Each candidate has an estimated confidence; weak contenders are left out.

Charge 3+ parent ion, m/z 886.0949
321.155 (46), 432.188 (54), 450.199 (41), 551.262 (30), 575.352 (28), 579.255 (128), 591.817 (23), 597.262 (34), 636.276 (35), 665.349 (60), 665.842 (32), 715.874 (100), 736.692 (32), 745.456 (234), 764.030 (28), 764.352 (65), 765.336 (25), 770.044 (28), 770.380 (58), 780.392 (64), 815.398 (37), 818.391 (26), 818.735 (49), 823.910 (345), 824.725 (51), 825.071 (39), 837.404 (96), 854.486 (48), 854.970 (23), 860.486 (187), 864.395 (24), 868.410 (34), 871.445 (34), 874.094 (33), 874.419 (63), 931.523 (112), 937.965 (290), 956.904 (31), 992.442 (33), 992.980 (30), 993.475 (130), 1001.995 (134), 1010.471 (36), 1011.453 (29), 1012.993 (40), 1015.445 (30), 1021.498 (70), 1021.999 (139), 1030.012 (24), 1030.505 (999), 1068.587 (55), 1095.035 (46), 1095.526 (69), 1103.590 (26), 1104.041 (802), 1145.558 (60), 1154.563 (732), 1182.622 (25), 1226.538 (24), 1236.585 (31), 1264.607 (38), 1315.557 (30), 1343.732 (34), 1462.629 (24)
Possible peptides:
* GAGYTFGQDISETFNHAN(deam)GLTLVSR (99%)
PTMs: deamidation on N18; Monoisotopic mass: 2655.2565 Da; Cleavages seen: 16 of 24; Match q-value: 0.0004; Observed mass: 2655.263 Da; Residues whose order the peaks leave open: G1-A2, G3-Y4, D9-I10, G19-L20, T21-R25
Peaks accounted for:
| m/z | ion |
|---|---|
| 575.352 | y5 |
| 745.456 | y7 |
| 860.486 | y8 |
| 931.523 | y9 |
| 1068.587 | y10 |
| 1182.622 | y11 |
| 591.817 | y11^2 |
| 665.349 | y12^2 |
| 715.874 | y13^2 |
| 780.392 | y14^2 |
| 823.910 | y15^2 |
| 937.965 | y17^2 |
| 1001.995 | y18^2 |
| 1030.505 | y19^2 |
| 1104.041 | y20^2 |
| 1154.563 | y21^2 |
| 1264.607 | y23^2 |
| 450.199 | b5 |
| 597.262 | b6 |
| 1226.538 | b12 |
| 815.398 | y15-17^2 |
| 871.445 | y16-18^2 |
| 993.475 | y18-17^2 |
| 1021.498 | y19-18^2 |
| 1021.999 | y19-17^2 |
| 1095.035 | y20-18^2 |
| 1095.526 | y20-17^2 |
| 1145.558 | y21-18^2 |
| 432.188 | b5-18 |
| 579.255 | b6-18 |
| 636.276 | b7-18 |
| 992.442 | b10-18 |

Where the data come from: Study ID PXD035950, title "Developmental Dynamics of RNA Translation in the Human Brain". The biological material was derived from Homo sapiens. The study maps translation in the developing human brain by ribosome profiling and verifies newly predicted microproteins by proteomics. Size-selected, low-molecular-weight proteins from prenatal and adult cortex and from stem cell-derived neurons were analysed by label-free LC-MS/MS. Conditions of this sample: material: cerebral cortex; time: adult. Digestion of the proteins employed trypsin. Instrument used: LTQ Orbitrap Velos. Fragmentation used: CID.